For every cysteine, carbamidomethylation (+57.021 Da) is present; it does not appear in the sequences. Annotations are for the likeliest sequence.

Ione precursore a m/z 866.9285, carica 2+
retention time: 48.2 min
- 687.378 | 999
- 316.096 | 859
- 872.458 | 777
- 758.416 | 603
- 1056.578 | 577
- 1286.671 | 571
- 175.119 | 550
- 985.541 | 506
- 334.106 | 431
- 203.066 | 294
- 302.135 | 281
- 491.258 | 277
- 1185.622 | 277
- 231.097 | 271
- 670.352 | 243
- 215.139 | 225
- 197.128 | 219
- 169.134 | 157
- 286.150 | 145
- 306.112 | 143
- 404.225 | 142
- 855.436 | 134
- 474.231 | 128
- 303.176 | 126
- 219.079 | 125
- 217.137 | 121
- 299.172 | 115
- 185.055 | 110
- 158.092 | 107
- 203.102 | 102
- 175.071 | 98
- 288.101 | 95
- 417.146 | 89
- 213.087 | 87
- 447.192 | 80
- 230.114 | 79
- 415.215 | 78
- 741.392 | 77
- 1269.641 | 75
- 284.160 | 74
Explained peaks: 175.119 y1 | 303.176 y2 | 404.225 y3 | 491.258 y4 | 687.378 y6 | 758.416 y7 | 872.458 y8 | 985.541 y9 | 1056.578 y10 | 1185.622 y11 | 1286.671 y12 | 203.066 b2 | 334.106 b3 | 447.192 b4 | 158.092 y1-NH3 | 286.150 y2-NH3 | 474.231 y4-NH3 | 670.352 y6-NH3 | 741.392 y7-NH3 | 855.436 y8-NH3 | 1269.641 y12-NH3 | 185.055 b2-H2O | 316.096 b3-H2O | 175.071 a2 | 306.112 a3 | 169.134 internal PV-CO | 197.128 internal PV | 203.102 internal TE-CO | 213.087 internal TE-H2O | 215.139 internal IT | 219.079 internal SM | 230.114 internal TQ | 231.097 internal TE | 284.160 internal PVS | 299.172 internal ALN | 302.135 internal TEA | 415.215 internal ITEA
Best hit: DSMITEALNAPVSTQR
Posterior probability: 99%
Formula: C71H121N21O27S
Explained intensity: 97%
Cleavages seen: 13 of 15
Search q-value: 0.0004

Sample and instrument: The enzyme used for digestion was trypsin. Tandem mass spectra were obtained by HCD.